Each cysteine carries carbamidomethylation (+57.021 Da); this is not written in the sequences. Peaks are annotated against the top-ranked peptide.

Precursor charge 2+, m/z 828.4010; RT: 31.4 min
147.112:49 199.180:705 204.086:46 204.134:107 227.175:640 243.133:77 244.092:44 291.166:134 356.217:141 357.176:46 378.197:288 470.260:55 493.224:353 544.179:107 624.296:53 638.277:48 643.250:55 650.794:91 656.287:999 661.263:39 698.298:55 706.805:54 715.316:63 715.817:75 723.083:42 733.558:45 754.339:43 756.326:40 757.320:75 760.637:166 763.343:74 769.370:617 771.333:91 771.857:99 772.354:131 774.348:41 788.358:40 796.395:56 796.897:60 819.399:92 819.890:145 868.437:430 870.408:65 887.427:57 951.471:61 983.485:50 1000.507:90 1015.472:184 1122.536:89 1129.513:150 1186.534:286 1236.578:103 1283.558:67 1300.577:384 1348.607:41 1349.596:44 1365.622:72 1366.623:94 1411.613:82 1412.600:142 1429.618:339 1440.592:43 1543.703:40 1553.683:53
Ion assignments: {"y1 +K": 147.112, "y2 +G": 204.134, "y3 +S": 291.166, "y4 +S": 378.197, "y5 +D": 493.224, "y6 +Y": 656.287, "y7 +I": 769.370, "y8 +V": 868.437, "y9 +M[+15.9949]": 1015.472, "y10 +N": 1129.513, "y11 +G": 1186.534, "y12 +N": 1300.577, "y12^2+": 650.794, "y13 +E": 1429.618, "y13^2+": 715.316, "y14^2+ +L": 771.857, "b2 +IL": 227.175, "b3 +E": 356.217, "b4 +N": 470.260, "b7 +GNM[+15.9949]": 788.358, "b8 +V": 887.427, "b9 +I": 1000.507, "b12 +YDS": 1365.622, "y6-18": 638.277, "y9-64": 951.471, "y11-64": 1122.536, "y12-64": 1236.578, "y12-17": 1283.558, "y13-18": 1411.613, "y13-17": 1412.600, "y13-17^2+": 706.805, "y14-17^2+": 763.343, "b6-17": 624.296, "b7-17": 771.333, "b8-17": 870.408, "b9-17": 983.485, "b12-17": 1348.607, "a2": 199.180, "p-64^2+": 796.395, "p-18^2+": 819.399, "p-17^2+": 819.890, "LE internal": 243.133, "EN internal": 244.092, "LEN internal": 357.176, "y13^2+ iso1": 715.817, "y14^2+ iso1": 772.354, "p-64^2+ iso1": 796.897, "b12 iso1": 1366.623}
Match: ILENGNM[+15.9949]VIYDSSGK (high)
Calculated monoisotopic mass: 1654.7872 Da; Error: +0.1 ppm; Protein: EP1-like glycoprotein 3 (At1g78850, Q9ZVA4); Residues: 138-152; Organism: Arabidopsis thaliana; Measured neutral mass: 1654.787 Da

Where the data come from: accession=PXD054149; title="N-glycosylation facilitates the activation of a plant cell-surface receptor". The sample was obtained from Arabidopsis thaliana. MIK2-HA immunopurified from 35S::MIK2-HA seedlings with anti-HA agarose, SDS-PAGE gel band in-gel trypsin digestion; nano-LC C18 60-min gradient, Orbitrap Fusion Lumos DDA with HCD-product-dependent EThcD for glycopeptides. Recorded for this sample: material: seedlings, MIK2-HA gel band; genotype: 35S::MIK2-HA overexpression; time: 2 weeks; medium: 1/2 MS plates; extract: anti-HA immunoprecipitation, in-gel trypsin digest. Digestion enzyme: trypsin. Fragmentation by HCD; spectra measured on Orbitrap Fusion Lumos.